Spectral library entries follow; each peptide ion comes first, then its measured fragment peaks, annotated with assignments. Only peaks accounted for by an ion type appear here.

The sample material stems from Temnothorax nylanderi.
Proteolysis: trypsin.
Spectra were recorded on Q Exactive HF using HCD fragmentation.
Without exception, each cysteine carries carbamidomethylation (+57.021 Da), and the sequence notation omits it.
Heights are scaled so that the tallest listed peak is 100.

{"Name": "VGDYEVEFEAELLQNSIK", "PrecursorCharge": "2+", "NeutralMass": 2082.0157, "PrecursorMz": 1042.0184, "Mz": [229.119, 251.103, 272.125, 279.098, 293.113, 336.119, 347.229, 392.182, 407.194, 435.188, 461.270, 465.160, 536.238, 546.219, 564.230, 572.303, 589.334, 635.304, 663.304, 702.421, 792.348, 815.506, 944.546, 1015.580, 1144.628, 1291.692, 1402.719, 1403.724, 1420.736, 1519.810, 1648.859], "int": [19, 20, 100, 17, 72, 25, 19, 31, 50, 14, 37, 52, 25, 27, 62, 25, 57, 14, 22, 49, 15, 37, 36, 68, 61, 82, 14, 18, 94, 47, 15], "ann": ["internal EV", "internal DY-28", "b3", "internal DY", "internal YE", "internal GDY", "y3", "internal YEV", "a4", "b4", "y4", "internal GDYE", "a5", "b5-18", "b5", "y5-17", "y5", "a6", "b6", "y6", "b7", "y7", "y8", "y9", "y10", "y11", "y12-18", "y12-17", "y12", "y13", "y14"]}
Probability: 0.99

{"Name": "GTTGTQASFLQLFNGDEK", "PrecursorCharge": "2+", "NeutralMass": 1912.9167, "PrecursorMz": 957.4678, "Mz": [230.113, 242.115, 242.150, 276.157, 299.135, 400.186, 448.206, 562.248, 709.321, 822.400, 933.447, 1063.557, 1210.630, 1297.644], "int": [51, 89, 43, 52, 44, 44, 70, 78, 94, 98, 49, 83, 78, 100], "ann": ["internal TQ", "b3-18", "internal LQ", "y2", "b4-18", "b5-18", "y4", "y5", "y6", "y7", "y8-17", "y9", "y10", "y11"]}
Probability: 0.99

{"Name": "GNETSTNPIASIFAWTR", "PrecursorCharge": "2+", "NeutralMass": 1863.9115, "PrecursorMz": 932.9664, "Mz": [172.073, 284.086, 301.114, 462.243, 533.284, 680.348, 793.423, 880.476, 951.503, 1064.577, 1161.644, 1275.700, 1376.741, 1463.755], "int": [18, 9, 9, 7, 12, 19, 7, 18, 31, 13, 100, 22, 9, 11], "ann": ["b2", "b3-17", "b3", "y3", "y4", "y5", "y6", "y7", "y8", "y9", "y10", "y11", "y12", "y13"]}
Probability: 0.99

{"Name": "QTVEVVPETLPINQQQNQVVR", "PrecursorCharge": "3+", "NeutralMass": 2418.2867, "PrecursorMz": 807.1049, "Mz": [175.120, 274.188, 301.187, 373.255, 441.201, 539.286, 540.272, 557.293, 615.359, 638.354, 656.359, 662.364, 662.862, 743.420, 871.482, 999.530, 1096.545, 1113.581, 1323.713], "int": [56, 21, 27, 20, 21, 31, 32, 39, 22, 33, 37, 41, 42, 31, 41, 33, 20, 68, 100], "ann": ["y1", "y2", "a3", "y3", "b4-17", "b5-18", "b5-17", "b5", "y5", "b6-18", "b6", "y11^2+", "y11^2+ M+1", "y6", "y7", "y8", "y9-17", "y9", "y11"]}
Probability: 0.99

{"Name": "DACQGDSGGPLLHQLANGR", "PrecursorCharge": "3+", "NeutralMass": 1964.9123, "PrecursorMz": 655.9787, "Mz": [159.076, 175.119, 187.072, 347.103, 398.212, 417.219, 530.309, 559.826, 616.849, 658.365, 660.366, 746.387, 795.424, 801.415, 801.909, 908.510], "int": [43, 21, 31, 32, 20, 22, 29, 19, 19, 54, 47, 74, 100, 14, 38, 33], "ann": ["a2", "y1", "b2", "b3", "y7^2+", "y4", "y5", "y10^2+", "y12^2+", "y6", "y13^2+", "y15^2+", "y7", "y16-18^2+", "y16-17^2+", "y8"]}
Probability: 0.99